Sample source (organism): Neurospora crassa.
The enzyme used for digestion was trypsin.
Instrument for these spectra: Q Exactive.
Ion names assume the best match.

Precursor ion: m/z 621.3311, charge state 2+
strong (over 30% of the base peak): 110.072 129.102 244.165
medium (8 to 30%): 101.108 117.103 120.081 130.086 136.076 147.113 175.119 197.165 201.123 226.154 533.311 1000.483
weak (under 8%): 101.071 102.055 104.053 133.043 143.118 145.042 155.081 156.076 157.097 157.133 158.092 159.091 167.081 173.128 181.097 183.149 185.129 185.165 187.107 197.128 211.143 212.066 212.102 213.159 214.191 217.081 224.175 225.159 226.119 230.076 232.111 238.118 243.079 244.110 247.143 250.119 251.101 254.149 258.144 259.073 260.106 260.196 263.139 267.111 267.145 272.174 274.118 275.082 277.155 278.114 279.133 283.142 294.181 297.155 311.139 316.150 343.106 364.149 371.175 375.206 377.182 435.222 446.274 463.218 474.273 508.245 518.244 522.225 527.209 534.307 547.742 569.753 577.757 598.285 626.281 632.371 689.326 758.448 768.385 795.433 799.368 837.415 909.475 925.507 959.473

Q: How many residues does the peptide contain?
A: 10 residues.

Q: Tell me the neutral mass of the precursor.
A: Applying (m/z − 1.00728) × 2 yields 1240.648 Da.

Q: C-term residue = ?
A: Residue: lysine (K).

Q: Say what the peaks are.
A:
a1	101.108
immonium M	104.053
immonium F	120.081
y1-H2O	129.102
y1-NH3	130.086
immonium Y	136.076
y1	147.113
a2	214.191
b2-H2O	224.175
b2-NH3	225.159
y2-H2O	226.154
y2	244.165
internal TDV	316.150
internal FTD	364.149
y3	375.206
internal FTDV	463.218
y4	474.273
internal YFTD	527.209
b4-H2O	534.307
b6	768.385
y7	837.415
y8	1000.483

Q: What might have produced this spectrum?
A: KIYFTDVMPK - 99%

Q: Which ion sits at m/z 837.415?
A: The peak at m/z 837.415 is y7: the last 7 residues (FTDVMPK), charge 1+.

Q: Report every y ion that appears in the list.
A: y1, y2, y3, y4, y7 and y8.

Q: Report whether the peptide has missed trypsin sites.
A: 1; cleavage was missed after K1.